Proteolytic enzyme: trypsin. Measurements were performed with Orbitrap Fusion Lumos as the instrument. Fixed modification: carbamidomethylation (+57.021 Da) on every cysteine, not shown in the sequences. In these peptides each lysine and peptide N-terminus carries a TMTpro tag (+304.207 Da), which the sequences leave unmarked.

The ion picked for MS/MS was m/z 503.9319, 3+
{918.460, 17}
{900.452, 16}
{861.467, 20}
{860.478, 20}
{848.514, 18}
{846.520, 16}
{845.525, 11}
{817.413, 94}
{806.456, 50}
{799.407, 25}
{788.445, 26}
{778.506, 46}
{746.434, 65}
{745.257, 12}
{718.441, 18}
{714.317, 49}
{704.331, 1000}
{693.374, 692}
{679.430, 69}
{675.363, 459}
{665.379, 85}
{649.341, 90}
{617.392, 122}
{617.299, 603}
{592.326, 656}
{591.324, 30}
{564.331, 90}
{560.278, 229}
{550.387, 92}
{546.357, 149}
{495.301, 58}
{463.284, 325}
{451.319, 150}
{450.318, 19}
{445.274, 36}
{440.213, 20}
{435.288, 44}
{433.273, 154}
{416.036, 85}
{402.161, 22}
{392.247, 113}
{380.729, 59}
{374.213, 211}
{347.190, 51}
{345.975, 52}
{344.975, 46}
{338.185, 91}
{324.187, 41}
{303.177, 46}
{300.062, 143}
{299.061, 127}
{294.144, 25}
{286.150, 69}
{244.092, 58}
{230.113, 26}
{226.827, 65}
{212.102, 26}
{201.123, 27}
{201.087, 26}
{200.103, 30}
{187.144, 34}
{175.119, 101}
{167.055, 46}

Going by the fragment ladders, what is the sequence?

Precursor: m/z 503.9319; charge: 3+; neutral mass: 1508.774 Da.

y series, read from the C-terminus, starting from water plus a proton (19.018):
y1 175.119: +156.101 = R
y2 303.177: +128.058 = Q
y3 374.213: +71.036 = A
y(n) 560.278: +186.065 = tentatively W, or A + D, or E + G, order unknown
y(n) 617.299: +57.021 = G
y(n) 704.331: +87.032 = S
y(n) 817.413: +113.082 = L/I
y(n) 918.460: +101.047 = T
From: last y ion; to: whole peptide (MH+); difference: 591.32 = tentatively T + W, after taking off the terminal +304.21, order unknown

b ladder, starting at 1.007 for a proton, read from the N-terminus:
b1 392.247: +391.240 = S with the terminal +304.21
b2 463.284: +71.037 = A
b3 592.326: +129.042 = E
b4 693.374: +101.048 = T
b5 806.456: +113.082 = L/I

These singly charged ions give only part of the sequence: SAETLSG[gap 186.065]AQR. L is written for L/I.

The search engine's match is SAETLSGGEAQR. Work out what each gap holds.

186.065 = GE (calculated 186.064)
Peptide mass: 1508.776 Da (calculated).

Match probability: 0.99
Peak labels: [(175.119, "y1"), (200.103, "int(AQ)"), (201.087, "int(AE)"), (201.123, "int(LS)"), (244.092, "int(GGE)"), (286.150, "y2-NH3"), (303.177, "y2"), (374.213, "y3"), (392.247, "b1"), (435.288, "a2"), (445.274, "b2-H2O"), (463.284, "b2"), (560.278, "y5"), (564.331, "a3"), (592.326, "b3"), (617.299, "y6"), (665.379, "a4"), (675.363, "b4-H2O"), (693.374, "b4"), (704.331, "y7"), (788.445, "b5-H2O"), (799.407, "y8-H2O"), (806.456, "b5"), (817.413, "y8"), (900.452, "y9-H2O"), (918.460, "y9")]